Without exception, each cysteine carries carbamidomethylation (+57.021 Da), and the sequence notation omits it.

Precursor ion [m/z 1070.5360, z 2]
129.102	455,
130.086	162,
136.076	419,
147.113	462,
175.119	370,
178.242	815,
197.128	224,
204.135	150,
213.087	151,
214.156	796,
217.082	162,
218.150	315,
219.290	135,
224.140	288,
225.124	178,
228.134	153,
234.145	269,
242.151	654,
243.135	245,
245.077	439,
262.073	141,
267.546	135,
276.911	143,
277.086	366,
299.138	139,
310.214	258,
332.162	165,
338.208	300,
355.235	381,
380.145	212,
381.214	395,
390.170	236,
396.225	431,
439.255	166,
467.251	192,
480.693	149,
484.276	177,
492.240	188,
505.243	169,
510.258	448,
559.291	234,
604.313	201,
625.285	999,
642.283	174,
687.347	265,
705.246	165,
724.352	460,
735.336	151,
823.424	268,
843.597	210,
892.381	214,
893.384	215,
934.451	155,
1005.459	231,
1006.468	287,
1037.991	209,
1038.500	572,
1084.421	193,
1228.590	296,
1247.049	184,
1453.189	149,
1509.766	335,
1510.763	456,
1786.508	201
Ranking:
  QLIEM(+15.99)PALNYQVVN(+0.98)EYAK [near certain]
PTMs: oxidation on M5 and deamidation on N14
Monoisotopic mass: 2139.0558 Da
Precursor mass error: +0.8 ppm
Bond coverage: 12 of 17
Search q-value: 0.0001
Observed mass: 2139.057 Da
Marked peaks:
129.102 → y1-H2O
130.086 → y1-NH3
136.076 → imm. Y
147.113 → y1
214.156 → a2
217.082 → int. N(+0.98)E-CO
218.150 → y2
224.140 → b2-H2O
225.124 → b2-NH3
228.134 → int. LN
242.151 → b2
243.135 → int. IE
245.077 → int. N(+0.98)E
277.086 → int. EM(+15.99)
338.208 → b3-NH3
355.235 → b3
381.214 → y3
390.170 → int. IEM(+15.99)
396.225 → int. PALN
467.251 → b4-NH3
484.276 → b4
492.240 → y4-H2O
505.243 → int. NYQV
510.258 → y4
559.291 → int. PALNY
625.285 → y5
687.347 → int. PALNYQ
724.352 → y6
823.424 → y7
934.451 → y8-NH3
1228.590 → y10
1509.766 → y13
1510.763 → y13 M+1

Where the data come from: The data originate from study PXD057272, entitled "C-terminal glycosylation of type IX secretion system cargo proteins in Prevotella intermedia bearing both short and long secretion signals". Sample from Prevotella intermedia ATCC 25611 = DSM 20706. Sample conditions: strain: ATCC 25611; medium: brain-heart infusion and tryptic soy broth with hemin, vitamin K and cysteine; time: 24 h growth. enzyme=trypsin. Data were collected on Orbitrap Fusion Lumos.